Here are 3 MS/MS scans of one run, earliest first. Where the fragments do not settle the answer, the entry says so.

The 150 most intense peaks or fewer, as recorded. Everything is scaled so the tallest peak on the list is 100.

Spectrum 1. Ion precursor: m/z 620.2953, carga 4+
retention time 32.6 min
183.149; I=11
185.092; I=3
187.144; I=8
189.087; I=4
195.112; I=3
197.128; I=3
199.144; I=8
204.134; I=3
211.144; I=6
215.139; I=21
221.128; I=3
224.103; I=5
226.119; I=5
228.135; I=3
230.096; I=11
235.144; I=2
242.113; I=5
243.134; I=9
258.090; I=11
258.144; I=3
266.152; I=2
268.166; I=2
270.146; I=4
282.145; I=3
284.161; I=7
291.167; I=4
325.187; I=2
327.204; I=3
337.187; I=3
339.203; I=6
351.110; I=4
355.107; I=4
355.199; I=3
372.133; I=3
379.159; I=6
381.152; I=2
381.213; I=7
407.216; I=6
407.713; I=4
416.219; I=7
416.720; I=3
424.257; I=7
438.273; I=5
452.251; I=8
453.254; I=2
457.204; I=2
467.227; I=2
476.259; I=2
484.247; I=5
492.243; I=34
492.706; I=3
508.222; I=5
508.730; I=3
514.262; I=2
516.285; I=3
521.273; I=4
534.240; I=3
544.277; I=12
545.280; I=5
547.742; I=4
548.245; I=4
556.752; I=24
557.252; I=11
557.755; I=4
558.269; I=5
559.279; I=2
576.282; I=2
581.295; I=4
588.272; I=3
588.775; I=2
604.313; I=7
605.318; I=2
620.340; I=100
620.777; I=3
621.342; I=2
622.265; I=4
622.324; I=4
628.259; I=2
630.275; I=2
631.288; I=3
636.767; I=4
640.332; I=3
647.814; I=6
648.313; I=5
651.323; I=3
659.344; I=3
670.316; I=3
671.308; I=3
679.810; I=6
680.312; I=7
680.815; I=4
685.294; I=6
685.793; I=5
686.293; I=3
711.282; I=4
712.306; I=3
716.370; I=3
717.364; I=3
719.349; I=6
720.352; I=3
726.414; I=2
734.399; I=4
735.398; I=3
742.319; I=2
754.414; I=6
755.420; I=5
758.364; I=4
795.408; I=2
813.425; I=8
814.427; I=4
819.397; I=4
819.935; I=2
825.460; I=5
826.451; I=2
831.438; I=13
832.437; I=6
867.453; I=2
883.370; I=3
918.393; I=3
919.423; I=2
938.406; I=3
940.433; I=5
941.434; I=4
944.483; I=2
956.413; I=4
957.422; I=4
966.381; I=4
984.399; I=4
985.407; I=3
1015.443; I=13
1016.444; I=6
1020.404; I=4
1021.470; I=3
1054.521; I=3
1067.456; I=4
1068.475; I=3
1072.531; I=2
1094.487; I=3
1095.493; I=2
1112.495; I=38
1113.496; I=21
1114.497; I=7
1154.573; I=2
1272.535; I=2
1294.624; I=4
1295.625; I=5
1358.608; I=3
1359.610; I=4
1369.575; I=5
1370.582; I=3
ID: LEPSGPISTINPC(+57.02)PPC(+57.02)K(+57.02)EC(+57.02)HK (unlikely, 20%); or LEPSGPISTINPC(+57.02)PPC(+57.02)KEC(+57.02)H(+57.02)K (unlikely, 10%); or LEPSGPISTINPC(+57.02)PPC(+57.02)KEC(+57.02)HK(+57.02) (unlikely, 5%)
The peaks do not settle the modification site.
Neutral mass: 2477.152 Da
Fragment matches (first sequence): y5 (758.364) | y6 (918.393) | y7 (1015.443) | y7^2+ (508.222) | y8 (1112.495) | y8^2+ (556.752) | y9 (1272.535) | y9^2+ (636.767) | y10 (1369.575) | y10^2+ (685.294) | y10^3+ (457.204) | y11^2+ (742.319) | b2 (243.134) | b6 (581.295) | y8-H2O (1094.487) | y8-H2O^2+ (547.742) | y9-NH3^2+ (628.259) | y15-H2O^2+ (940.433) | a2 (215.139) | internal PSG-H2O (224.103) | internal PSG (242.113) | internal GPI (268.166) | internal INP (325.187) | internal SGPI (355.199) | internal NPC(+57.02) (372.133) | internal PSGPI (452.251) | internal PSGPI isotope (453.254) | y8-H2O^2+ isotope (548.245) | y8^2+ isotope (557.252) | y8^2+ 2nd isotope (557.755) | y10^2+ isotope (685.793) | y10^2+ 2nd isotope (686.293) | y7 isotope (1016.444) | y8-H2O isotope (1095.493) | y8 isotope (1113.496) | y8 2nd isotope (1114.497) | y10 isotope (1370.582)

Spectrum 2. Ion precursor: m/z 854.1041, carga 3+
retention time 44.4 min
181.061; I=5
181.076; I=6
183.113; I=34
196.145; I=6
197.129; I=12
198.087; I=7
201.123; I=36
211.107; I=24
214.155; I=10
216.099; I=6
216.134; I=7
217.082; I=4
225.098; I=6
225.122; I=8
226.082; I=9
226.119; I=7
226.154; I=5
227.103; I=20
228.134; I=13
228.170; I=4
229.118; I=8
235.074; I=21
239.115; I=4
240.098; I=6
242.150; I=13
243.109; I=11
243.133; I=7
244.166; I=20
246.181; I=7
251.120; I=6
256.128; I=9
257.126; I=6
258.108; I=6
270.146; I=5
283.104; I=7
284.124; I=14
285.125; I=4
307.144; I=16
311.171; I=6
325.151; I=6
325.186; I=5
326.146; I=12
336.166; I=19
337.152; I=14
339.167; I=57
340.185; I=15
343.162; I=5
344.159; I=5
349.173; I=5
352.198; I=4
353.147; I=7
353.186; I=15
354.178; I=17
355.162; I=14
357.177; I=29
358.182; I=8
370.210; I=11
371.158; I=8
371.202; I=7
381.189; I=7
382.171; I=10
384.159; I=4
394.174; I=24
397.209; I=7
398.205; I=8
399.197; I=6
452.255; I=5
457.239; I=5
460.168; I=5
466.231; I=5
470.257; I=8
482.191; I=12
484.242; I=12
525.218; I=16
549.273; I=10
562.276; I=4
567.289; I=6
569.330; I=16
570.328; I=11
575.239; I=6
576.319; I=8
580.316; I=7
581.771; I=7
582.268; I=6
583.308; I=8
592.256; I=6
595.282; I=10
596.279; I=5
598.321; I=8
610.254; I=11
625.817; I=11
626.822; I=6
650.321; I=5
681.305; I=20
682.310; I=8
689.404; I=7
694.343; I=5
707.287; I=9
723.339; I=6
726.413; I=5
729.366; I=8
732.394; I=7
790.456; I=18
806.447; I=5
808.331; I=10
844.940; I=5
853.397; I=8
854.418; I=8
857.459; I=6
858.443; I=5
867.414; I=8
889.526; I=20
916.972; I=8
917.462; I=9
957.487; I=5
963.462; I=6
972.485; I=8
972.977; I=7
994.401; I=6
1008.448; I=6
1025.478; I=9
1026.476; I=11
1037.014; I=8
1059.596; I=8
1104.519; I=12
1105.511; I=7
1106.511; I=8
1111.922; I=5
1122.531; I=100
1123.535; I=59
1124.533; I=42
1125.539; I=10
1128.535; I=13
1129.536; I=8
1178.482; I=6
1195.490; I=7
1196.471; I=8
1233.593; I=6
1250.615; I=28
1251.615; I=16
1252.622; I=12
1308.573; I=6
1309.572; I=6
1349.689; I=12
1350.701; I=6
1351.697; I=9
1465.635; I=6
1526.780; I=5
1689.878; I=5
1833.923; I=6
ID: EVQLQESGPELVKP(+15.99)GASVK(+43.01)MSC(+57.02)K (unlikely, 20%); or EVQLQESGPELVKPGASVK(+43.01)M(+15.99)SC(+57.02)K (unlikely, 15%)
The peaks do not settle the modification site.
Neutral mass: 2559.290 Da
Fragment matches (first sequence): y2 (307.144) | y3 (394.174) | y4 (525.218) | y13^2+ (732.394) | y15 (1689.878) | y17 (1833.923) | y17^2+ (917.462) | b2 (229.118) | b3 (357.177) | b4 (470.257) | b5 (598.321) | y10-NH3 (1106.511) | y19-H2O^2+ (1037.014) | b2-H2O (211.107) | b3-H2O (339.167) | b4-H2O (452.255) | b5-H2O (580.316) | a2 (201.123) | a5 (570.328) | internal GAS-H2O (198.087) | internal GAS (216.099) | internal GPE (284.124) | internal PEL (340.185) | internal QLQ (370.210) | internal ESGP (371.158) | internal GPEL (397.209) | internal GPE isotope (285.125) | b3 isotope (358.182)

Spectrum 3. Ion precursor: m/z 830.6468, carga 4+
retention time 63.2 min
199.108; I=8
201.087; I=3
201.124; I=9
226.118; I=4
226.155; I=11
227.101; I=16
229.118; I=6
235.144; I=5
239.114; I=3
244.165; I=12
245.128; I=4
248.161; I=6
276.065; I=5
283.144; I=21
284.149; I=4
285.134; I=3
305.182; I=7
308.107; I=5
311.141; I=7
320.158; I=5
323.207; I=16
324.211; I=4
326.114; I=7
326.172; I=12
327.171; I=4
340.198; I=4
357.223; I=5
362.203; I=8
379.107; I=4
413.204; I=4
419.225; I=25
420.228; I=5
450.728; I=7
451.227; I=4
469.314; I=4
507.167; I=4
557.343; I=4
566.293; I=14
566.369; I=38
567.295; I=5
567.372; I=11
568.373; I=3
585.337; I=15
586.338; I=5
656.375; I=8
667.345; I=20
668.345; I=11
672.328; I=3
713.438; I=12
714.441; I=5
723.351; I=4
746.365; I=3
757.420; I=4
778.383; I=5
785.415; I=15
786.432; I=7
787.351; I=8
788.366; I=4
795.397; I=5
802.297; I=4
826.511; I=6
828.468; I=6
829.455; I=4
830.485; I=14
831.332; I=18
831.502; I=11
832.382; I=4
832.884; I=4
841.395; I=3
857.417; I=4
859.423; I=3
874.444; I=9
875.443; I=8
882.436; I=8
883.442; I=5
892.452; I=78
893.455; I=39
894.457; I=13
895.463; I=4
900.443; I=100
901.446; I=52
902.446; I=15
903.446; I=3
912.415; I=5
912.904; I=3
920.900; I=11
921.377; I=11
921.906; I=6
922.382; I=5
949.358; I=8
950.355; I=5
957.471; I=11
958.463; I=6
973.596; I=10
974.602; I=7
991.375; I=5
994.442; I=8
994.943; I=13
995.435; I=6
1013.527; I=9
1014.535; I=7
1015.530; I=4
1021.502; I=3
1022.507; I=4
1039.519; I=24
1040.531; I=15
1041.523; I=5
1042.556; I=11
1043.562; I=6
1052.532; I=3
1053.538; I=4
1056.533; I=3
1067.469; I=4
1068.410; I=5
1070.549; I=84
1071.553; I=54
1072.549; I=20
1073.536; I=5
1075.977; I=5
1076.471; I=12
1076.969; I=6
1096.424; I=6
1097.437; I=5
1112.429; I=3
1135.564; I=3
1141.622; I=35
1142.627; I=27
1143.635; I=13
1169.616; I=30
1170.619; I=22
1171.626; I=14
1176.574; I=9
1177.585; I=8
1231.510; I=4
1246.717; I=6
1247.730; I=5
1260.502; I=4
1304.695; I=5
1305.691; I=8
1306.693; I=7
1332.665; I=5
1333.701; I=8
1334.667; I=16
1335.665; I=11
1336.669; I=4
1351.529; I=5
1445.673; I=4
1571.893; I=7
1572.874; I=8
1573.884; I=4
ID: ISRVEAEDLGVYYC(+57.02)W(+15.99)QGTHFPQTFGGGTK (likely, 70%)
Neutral mass: 3318.558 Da
Fragment matches: y2 (248.161) | y3 (305.182) | y4 (362.203) | y5 (419.225) | y6 (566.293) | y7 (667.345) | y8 (795.397) | y9 (892.452) | y10 (1039.519) | y11 (1176.574) | y13 (1334.667) | y16^2+ (912.904) | y17^2+ (994.442) | y18^2+ (1075.977) | y24^3+ (912.415) | b2 (201.124) | b3 (357.223) | b5 (585.337) | b6 (656.375) | b7 (785.415) | b8 (900.443) | b8^2+ (450.728) | b9 (1013.527) | b10 (1070.549) | b11 (1169.616) | b12 (1332.665) | y8-NH3 (778.383) | y9-H2O (874.444) | y10-H2O (1021.502) | y10-NH3 (1022.507) | y14-NH3 (1445.673) | y14-NH3^2+ (723.351) | y18-NH3^2+ (1067.469) | b3-NH3 (340.198) | b8-H2O (882.436) | b10-H2O (1052.532) | a5 (557.343) | a7 (757.420) | a10 (1042.556) | a11 (1141.622) | internal EA (201.087) | internal PQ (226.118) | internal VE (229.118) | internal TH (239.114) | internal FP (245.128) | internal HF (285.134) | internal GVY (320.158) | y5 isotope (420.228) | b8^2+ isotope (451.227) | y6 isotope (567.295) | b5 isotope (586.338) | y7 isotope (668.345) | y9-H2O isotope (875.443) | b8-H2O isotope (883.442) | y9 isotope (893.455) | y9 2nd isotope (894.457) | y9 3rd isotope (895.463) | b8 isotope (901.446) | b8 2nd isotope (902.446) | b8 3rd isotope (903.446) | y17^2+ isotope (994.943) | b9 isotope (1014.535) | b9 2nd isotope (1015.530) | y10 isotope (1040.531) | a10 isotope (1043.562) | b10-H2O isotope (1053.538) | b10 isotope (1071.553) | b10 2nd isotope (1072.549) | y18^2+ isotope (1076.471) | y18^2+ 2nd isotope (1076.969) | a11 isotope (1142.627) | a11 2nd isotope (1143.635) | b11 isotope (1170.619) | b11 2nd isotope (1171.626) | y11 isotope (1177.585) | y13 isotope (1335.665) | y13 2nd isotope (1336.669)

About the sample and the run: Peptides were produced with trypsin as the protease. MS/MS on Q Exactive, fragmentation by HCD.